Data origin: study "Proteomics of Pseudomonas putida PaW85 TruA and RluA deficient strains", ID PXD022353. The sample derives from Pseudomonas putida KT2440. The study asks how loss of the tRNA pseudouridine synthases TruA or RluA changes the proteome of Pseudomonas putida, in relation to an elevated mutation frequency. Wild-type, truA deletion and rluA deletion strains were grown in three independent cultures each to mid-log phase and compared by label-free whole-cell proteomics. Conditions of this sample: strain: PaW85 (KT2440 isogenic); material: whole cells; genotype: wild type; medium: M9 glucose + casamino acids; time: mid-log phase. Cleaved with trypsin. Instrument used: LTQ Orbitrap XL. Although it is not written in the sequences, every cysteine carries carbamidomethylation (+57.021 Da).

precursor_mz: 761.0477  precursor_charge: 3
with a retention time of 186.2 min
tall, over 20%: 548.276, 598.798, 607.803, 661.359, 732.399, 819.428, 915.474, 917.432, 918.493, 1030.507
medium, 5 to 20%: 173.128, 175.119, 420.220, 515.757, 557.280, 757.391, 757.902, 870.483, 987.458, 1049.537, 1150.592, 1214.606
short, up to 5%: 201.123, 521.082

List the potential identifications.
RVQTSTDEITTMVSALQSGTR, 90%

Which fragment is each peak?
175.119 [y1]; 420.220 [y4]; 515.757 [b9++]; 548.276 [y5]; 557.280 [b10-H2O++]; 607.803 [b11-H2O++]; 661.359 [y6]; 732.399 [y7]; 819.428 [y8]; 917.432 [b8]; 918.493 [y9]; 1030.507 [b9]; 1049.537 [y10]; 1150.592 [y11]; 1214.606 [b11-H2O]

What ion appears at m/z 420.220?
The ion y4 gives the peak at m/z 420.220; it corresponds to the last 4 residues (SGTR), charge 1+.